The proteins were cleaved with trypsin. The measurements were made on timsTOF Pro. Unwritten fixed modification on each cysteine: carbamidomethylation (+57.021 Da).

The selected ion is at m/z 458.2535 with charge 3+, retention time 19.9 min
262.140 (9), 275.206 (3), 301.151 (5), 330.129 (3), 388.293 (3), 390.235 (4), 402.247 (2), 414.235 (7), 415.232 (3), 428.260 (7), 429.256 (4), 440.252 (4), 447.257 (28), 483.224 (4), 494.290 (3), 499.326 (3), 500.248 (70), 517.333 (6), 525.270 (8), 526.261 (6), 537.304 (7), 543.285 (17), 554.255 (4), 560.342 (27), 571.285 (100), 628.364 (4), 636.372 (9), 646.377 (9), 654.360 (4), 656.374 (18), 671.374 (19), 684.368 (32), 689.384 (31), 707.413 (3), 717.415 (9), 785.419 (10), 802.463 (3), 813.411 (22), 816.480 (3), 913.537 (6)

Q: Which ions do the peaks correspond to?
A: 262.140 [y2 +DK], 390.235 [y3 +K], 447.257 [y4 +G], 560.342 [y5 +L], 689.384 [y6 +E], 802.463 [y7 +I], 500.248 [b4], 571.285 [b5 +A], 684.368 [b6 +I], 813.411 [b7 +E], 671.374 [y6-H2O], 483.224 [b4-NH3], 554.255 [b5-NH3], 656.374 [a6], 785.419 [a7], 301.151 [int GKD], 414.235 [int LGKD]

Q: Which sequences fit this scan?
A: LRDDAIELGKDK, probability 99%

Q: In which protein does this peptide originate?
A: Lea-1B' (D4NWG0), residues 244 to 255; number of other genes with the same peptide: 1.

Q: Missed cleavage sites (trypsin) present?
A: 2, on the C-terminal side of R2 and K10.

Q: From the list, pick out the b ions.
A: b4, b5, b6 and b7.

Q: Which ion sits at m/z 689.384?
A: The peak at m/z 689.384 is the ion y6, which here means the last 6 residues (ELGKDK), charge 1+.